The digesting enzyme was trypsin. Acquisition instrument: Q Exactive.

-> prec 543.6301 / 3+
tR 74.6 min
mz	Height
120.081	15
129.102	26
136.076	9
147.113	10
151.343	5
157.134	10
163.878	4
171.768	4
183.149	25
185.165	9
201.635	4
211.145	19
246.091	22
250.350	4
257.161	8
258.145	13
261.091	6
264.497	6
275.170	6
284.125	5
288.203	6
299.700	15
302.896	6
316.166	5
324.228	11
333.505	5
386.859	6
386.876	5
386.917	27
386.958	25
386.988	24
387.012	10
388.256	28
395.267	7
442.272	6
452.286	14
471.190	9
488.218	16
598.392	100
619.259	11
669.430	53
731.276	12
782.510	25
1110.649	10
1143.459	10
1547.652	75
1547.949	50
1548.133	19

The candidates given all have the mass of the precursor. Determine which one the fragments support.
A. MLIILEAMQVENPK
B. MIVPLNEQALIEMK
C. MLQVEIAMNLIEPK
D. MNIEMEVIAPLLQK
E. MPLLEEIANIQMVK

Pick D, MNIEMEVIAPLLQK.

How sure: 0.99
Annotation: 129.10 -> y1-H2O; 147.11 -> y1; 246.09 -> b2; 257.16 -> y2-H2O; 258.15 -> y2-NH3; 275.17 -> y2; 299.70 -> y5++; 324.23 -> int PLL; 388.26 -> y3; 395.27 -> int IAPL; 452.29 -> int PLLQ; 471.19 -> b4-NH3; 488.22 -> b4; 598.39 -> y5; 619.26 -> b5; 669.43 -> y6; 731.28 -> b6-NH3; 782.51 -> y7